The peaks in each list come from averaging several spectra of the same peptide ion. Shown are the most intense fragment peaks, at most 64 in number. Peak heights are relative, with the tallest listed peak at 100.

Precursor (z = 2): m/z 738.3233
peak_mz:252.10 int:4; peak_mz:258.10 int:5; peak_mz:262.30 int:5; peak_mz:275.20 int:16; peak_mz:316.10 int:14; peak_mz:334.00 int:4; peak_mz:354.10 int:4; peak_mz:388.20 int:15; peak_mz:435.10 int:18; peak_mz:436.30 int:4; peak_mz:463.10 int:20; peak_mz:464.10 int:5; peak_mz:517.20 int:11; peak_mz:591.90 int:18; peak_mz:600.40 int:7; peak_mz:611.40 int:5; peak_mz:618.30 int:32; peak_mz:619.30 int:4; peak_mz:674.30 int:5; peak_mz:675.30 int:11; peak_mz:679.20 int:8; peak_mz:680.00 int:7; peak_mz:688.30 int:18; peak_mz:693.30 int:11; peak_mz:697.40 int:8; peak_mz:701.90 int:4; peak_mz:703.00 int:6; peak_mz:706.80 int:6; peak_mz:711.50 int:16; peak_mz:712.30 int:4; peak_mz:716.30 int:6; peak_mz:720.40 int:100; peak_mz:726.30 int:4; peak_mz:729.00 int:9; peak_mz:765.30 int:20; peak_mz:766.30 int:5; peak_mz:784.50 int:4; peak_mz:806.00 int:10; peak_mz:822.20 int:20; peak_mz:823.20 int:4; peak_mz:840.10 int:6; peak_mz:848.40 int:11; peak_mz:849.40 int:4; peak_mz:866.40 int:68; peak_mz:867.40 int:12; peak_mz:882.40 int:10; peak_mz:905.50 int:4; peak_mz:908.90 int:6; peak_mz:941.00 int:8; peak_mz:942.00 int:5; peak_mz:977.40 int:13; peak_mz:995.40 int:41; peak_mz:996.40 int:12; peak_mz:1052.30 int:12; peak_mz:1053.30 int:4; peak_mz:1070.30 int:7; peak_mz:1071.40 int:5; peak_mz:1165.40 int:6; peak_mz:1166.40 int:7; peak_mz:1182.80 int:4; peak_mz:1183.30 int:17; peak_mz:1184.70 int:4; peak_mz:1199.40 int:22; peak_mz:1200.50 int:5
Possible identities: {"EM[+15.9949]GFETM[+15.9949]TEIQK": 0.99}
Modifications: oxidation on M2 and oxidation on M7; Molecular formula: C61H98N14O24S2; Monoisotopic mass: 1474.6320 Da; Bond coverage: 9 of 11; Species: Schizosaccharomyces pombe; Order not fixed by the main ion series: E1-M2, Q11-K12
Peaks accounted for: y(2)-NH3 at 258.10, y(2) at 275.20, b(3)-H2O at 316.10, b(3) at 334.00, y(3) at 388.20, b(4)-H2O at 463.10, y(4) at 517.20, y(5) at 618.30, y(5) M+1 at 619.30, b(6)-H2O at 693.30, y(6) at 765.30, y(6) M+1 at 766.30, y(7)-H2O at 848.40, y(7) at 866.40, y(7) M+1 at 867.40, y(8)-H2O at 977.40, y(8) at 995.40, y(8) M+1 at 996.40, b(9)-H2O at 1070.30, b(9)-H2O M+1 at 1071.40, y(10) at 1199.40, y(10) M+1 at 1200.50

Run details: Biological source: Schizosaccharomyces pombe. Fragmentation was carried out by CID. Expect fragment mass errors of up to 0.5 m/z.